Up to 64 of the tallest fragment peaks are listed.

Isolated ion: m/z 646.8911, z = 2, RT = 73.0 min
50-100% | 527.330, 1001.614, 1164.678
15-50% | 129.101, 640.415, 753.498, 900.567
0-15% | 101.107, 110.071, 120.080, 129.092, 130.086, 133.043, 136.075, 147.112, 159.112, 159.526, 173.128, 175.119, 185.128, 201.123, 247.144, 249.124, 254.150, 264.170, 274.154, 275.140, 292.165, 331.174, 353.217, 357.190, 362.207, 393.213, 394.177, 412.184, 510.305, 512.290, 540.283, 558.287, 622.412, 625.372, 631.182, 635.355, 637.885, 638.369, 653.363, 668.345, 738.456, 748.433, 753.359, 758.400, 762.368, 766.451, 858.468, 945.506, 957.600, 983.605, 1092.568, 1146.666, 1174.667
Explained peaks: y1 = 175.119 | y5 = 527.330 | y5²⁺ = 264.170 | y6 = 640.415 | y7 = 753.498 | y8 = 900.567 | y9 = 1001.614 | y10 = 1164.678 | b2 = 292.165 | b3 = 393.213 | b4 = 540.283 | b5 = 653.363 | b6 = 766.451 | b9²⁺ = 510.305 | y9-H2O = 983.605 | y10-H2O = 1146.666 | b2-H2O = 274.154 | b2-NH3 = 275.140 | b5-H2O = 635.355 | b6-H2O = 748.433 | a1 = 101.107 | a4 = 512.290 | a5 = 625.372 | a6 = 738.456 | prec-H2O²⁺ = 637.885 | int(TF) = 249.124 | int(PGV) = 254.150 | int(PGVV) = 353.217 | int(TFL) = 362.207 | int(YTF-H2O) = 394.177 | int(YTF) = 412.184 | imm F = 120.080 | imm Y = 136.075
Peptide call: KYTFLLPGVVR
Posterior probability: 0.99
Modified residues: none
Matched intensity: 76%
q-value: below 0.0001
Protein: Rhoptry neck protein RON5 (RON5, S8ERS3)
Protein positions: 1149-1159
Taxon: Toxoplasma gondii
Precursor neutral mass: 1291.768 Da
Stretches of unproven order: P7-V9

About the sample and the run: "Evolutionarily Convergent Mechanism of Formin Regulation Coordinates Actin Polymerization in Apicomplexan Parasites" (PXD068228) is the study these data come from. The sample was sourced from Toxoplasma gondii ME49. Digestion protease: trypsin. Mass spectrometer: Orbitrap Eclipse.